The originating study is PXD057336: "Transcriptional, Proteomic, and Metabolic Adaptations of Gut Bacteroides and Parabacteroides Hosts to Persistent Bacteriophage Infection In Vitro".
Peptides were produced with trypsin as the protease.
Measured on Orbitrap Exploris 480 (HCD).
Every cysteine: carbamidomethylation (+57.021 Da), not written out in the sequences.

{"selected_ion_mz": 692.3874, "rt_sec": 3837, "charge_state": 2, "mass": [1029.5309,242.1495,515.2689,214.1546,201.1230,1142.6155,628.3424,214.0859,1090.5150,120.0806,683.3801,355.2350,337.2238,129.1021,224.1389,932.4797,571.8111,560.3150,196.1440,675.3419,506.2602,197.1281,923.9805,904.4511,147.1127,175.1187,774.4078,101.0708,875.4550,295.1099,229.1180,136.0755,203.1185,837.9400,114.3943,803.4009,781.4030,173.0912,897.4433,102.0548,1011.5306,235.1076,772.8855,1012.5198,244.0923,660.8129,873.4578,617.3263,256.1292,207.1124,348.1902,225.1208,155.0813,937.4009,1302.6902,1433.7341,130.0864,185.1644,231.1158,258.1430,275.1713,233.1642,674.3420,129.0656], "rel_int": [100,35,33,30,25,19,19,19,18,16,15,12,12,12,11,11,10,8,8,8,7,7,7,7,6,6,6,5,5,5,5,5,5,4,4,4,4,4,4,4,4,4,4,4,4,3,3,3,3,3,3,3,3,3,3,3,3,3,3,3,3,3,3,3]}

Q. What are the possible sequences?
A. {"QILPGTVDNASLR": 0.90}

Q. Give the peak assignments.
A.
1029.5309,y10
242.1495,b2
515.2689,y10 2+
214.1546,a2
201.1230,internal TV
1142.6155,y11
683.3801,prec-H2O 2+
355.2350,b3
337.2238,b3-H2O
224.1389,b2-H2O
932.4797,y9
571.8111,y11 2+
560.3150,y5
675.3419,y6
506.2602,y10-H2O 2+
175.1187,y1
774.4078,y7
101.0708,a1
875.4550,y8
256.1292,internal PGT
225.1208,b2-NH3
155.0813,internal PG
258.1430,internal GTV
Probably mixed in: FM(+15.99)GETWDQVQK/2 at m/z 692.81, with y1 147.1127, y2 275.1713, b2 295.1099, y5 617.3263, y6 803.4009, y7 904.4511, y9 1090.5150